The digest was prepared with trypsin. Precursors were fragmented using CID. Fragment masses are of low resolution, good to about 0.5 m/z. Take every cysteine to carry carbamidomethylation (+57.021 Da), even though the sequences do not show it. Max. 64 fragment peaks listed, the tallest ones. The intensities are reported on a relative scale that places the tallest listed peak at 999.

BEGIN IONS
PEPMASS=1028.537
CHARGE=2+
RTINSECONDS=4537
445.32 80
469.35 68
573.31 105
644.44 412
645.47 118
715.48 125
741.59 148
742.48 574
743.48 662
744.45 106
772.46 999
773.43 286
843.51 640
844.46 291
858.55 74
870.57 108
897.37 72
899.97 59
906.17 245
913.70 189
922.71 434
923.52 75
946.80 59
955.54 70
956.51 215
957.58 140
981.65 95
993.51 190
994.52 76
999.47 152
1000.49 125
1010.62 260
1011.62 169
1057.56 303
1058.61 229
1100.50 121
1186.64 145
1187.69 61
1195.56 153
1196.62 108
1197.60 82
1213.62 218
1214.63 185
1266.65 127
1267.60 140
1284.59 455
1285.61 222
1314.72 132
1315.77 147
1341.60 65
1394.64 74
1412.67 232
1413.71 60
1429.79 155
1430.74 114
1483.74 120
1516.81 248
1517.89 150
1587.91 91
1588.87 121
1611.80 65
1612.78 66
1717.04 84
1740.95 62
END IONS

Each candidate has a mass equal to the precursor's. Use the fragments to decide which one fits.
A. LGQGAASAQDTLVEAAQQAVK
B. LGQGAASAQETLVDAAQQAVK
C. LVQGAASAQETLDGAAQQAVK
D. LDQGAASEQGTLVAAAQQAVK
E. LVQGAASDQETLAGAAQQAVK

Pick E, LVQGAASDQETLAGAAQQAVK. The b and y ions that match come to 10 for A, 9 for B, 18 for C, 14 for D and 26 for E.

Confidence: 99%
What each peak is: 445.32 [y4], 573.31 [y5], 644.44 [y6], 715.48 [y7], 772.46 [y8], 843.51 [y9], 956.51 [y10], 1057.56 [y11], 1186.64 [y12], 1314.72 [y13], 1429.79 [y14], 1516.81 [y15], 1587.91 [y16], 858.55 [y18(2+)], 922.71 [y19(2+)], 469.35 [b5], 742.48 [b8], 870.57 [b9], 999.47 [b10], 1100.50 [b11], 1213.62 [b12], 1284.59 [b13], 1341.60 [b14], 1412.67 [b15], 1483.74 [b16], 1611.80 [b17], 1195.56 [b12-H2O], 1266.65 [b13-H2O], 1267.60 [b13-NH3], 1394.64 [b15-H2O], 645.47 [y6 isotope], 773.43 [y8 isotope], 844.46 [y9 isotope], 957.58 [y10 isotope], 1058.61 [y11 isotope], 1187.69 [y12 isotope], 1214.63 [b12 isotope], 1285.61 [b13 isotope], 1413.71 [b15 isotope], 1430.74 [y14 isotope], 1517.89 [y15 isotope], 1612.78 [b17 isotope]